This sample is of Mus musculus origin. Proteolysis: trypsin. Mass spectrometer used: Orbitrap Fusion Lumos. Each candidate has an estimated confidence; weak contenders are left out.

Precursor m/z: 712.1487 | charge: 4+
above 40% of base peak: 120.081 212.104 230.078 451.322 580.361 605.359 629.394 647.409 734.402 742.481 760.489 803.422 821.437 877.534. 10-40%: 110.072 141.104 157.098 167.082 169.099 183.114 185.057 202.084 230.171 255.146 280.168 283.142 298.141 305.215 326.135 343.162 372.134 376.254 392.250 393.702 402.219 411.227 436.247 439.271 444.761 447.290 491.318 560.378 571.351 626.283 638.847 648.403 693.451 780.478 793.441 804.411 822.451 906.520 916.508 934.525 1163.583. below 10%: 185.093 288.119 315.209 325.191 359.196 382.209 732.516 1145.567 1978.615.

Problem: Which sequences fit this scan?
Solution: [+304.2071]-AALSLPANVEDVC[+57.0215]PNIPSLEK[+304.2071]
Match probability: 0.99

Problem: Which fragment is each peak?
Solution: 283.142 = PAN internal, 305.215 = tag ion, 325.191 = PNI internal, 343.162 = NVE internal, 372.134 = C[+57.0215]PN internal, 376.254 = b1+, 382.209 = PANV internal, 439.271 = y5++, 447.290 = b2+, 451.322 = y1+, 560.378 = b3+, 580.361 = y2+, 626.283 = PANVED internal, 629.394 = b4-H2O+, 647.409 = b4+, 693.451 = y3+, 742.481 = b5-H2O+, 760.489 = b5+, 780.478 = y4+, 877.534 = y5+

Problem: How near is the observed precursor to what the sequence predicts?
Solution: The mass error is +3.7 ppm, as the calculated m/z is 712.1461.

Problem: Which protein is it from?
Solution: Ryanodine receptor 2 (Ryr2, E9Q401), residues 3192 to 3212.

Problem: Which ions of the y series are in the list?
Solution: y1, y2, y3, y4 and y5.